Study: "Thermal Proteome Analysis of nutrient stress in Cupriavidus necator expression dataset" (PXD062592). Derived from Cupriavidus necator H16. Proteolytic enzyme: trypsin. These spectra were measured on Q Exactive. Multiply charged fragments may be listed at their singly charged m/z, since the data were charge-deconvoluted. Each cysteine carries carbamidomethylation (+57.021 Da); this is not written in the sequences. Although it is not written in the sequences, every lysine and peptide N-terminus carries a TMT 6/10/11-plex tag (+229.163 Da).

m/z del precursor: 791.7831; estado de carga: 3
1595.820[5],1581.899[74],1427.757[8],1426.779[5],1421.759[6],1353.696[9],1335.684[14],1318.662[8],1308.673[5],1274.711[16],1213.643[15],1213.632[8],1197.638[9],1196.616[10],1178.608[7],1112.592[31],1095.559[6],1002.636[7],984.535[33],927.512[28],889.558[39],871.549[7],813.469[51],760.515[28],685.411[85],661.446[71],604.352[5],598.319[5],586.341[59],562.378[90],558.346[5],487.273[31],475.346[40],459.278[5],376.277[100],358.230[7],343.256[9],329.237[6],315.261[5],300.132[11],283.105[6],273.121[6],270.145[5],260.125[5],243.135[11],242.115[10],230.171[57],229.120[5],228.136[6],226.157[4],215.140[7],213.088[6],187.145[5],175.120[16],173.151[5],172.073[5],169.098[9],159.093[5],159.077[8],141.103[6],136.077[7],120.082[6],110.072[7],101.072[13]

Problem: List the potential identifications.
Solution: QEVVQNGQTGTIEVVSVK
Reliability: 0.99

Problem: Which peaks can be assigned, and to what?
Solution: 376.277 (y1), 562.378 (y3), 685.411 (b4), 661.446 (y4), 586.341 (b3), 230.171 (whole tag), 813.469 (b5), 475.346 (y2), 889.558 (y6), 984.535 (b7), 1112.592 (b8), 487.273 (b2), 760.515 (y5), 927.512 (b6), 101.072 (immonium Q), 300.132 (QNG internal), 243.135 (IE internal), 1196.616 (b9-NH3), 242.115 (TGT-H2O internal), 1353.696 (b11-H2O), 1213.632 (b9), 159.077 (TG internal), 215.140 (TI internal), 871.549 (y6-H2O), 358.230 (b1), 1002.636 (y7), 228.136 (VQ internal), 1095.559 (b8-NH3), 187.145 (TI-CO internal), 1595.820 (b13-H2O), 459.278 (a2), 558.346 (a3), 260.125 (TGT internal), 229.120 (EV internal), 172.073 (NG internal)

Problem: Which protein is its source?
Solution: Membrane protein (H16_A0993, Q0KCY5), residues 251 to 268.

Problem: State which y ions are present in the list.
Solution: y1, y2, y3, y4, y5, y6 and y7.

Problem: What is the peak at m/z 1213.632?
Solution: The identity of the m/z 1213.632 peak is b9: the first 9 residues (QEVVQNGQT), charge 1+.